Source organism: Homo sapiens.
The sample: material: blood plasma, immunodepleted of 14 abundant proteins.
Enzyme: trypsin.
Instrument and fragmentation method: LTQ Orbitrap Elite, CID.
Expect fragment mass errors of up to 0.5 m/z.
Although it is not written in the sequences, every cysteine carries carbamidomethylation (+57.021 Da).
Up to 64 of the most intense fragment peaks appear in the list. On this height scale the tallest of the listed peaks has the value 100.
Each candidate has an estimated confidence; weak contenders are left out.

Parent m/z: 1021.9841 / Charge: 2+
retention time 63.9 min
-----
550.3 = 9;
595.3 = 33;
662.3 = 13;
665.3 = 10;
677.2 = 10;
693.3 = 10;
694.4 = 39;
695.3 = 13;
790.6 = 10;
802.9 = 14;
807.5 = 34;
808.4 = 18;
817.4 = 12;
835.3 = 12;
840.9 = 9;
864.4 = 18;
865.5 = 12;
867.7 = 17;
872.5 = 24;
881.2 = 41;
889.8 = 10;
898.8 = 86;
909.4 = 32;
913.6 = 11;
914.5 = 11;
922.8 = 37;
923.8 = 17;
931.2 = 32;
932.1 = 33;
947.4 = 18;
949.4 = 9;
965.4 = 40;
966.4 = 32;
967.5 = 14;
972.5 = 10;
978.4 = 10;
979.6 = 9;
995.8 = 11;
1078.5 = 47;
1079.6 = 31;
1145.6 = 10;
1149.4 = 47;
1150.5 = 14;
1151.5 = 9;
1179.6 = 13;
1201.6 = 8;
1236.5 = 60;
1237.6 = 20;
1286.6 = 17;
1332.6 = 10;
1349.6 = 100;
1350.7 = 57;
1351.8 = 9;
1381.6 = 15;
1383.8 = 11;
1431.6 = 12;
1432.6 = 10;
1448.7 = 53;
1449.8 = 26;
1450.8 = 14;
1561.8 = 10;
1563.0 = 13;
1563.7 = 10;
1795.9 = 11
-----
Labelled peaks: 662.3 is y6 | 864.4 is y8 | 965.4 is y9 | 1078.5 is y10 | 1149.4 is y11 | 1236.5 is y12 | 1349.6 is y13 | 1448.7 is y14 | 1561.8 is y15 | 1795.9 is y17 | 898.8 is y17^2 | 595.3 is b5 | 694.4 is b6 | 807.5 is b7 | 1179.6 is b11 | 1381.6 is b13 | 881.2 is b17^2 | 947.4 is b9-18 or y9-18 | 695.3 is b6 M+1 | 808.4 is b7 M+1 | 865.5 is y8 M+1 | 1079.6 is y10 M+1 | 1150.5 is y11 M+1 | 1237.6 is y12 M+1 | 1350.7 is y13 M+1 | 1449.8 is y14 M+1
Candidate: CSPHLVLSALTSDNHGATY, 99%
Molecular formula: C87H135N25O30S
Theoretical neutral mass: 2041.9527 Da
Bonds covered: 11 of 18
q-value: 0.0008
Observed mass: 2041.954 Da
Cleavage: one end was not made by the enzyme
Residues the ladder does not order: C1-S2, P3-H4, S12-D13, N14-A17, T18-Y19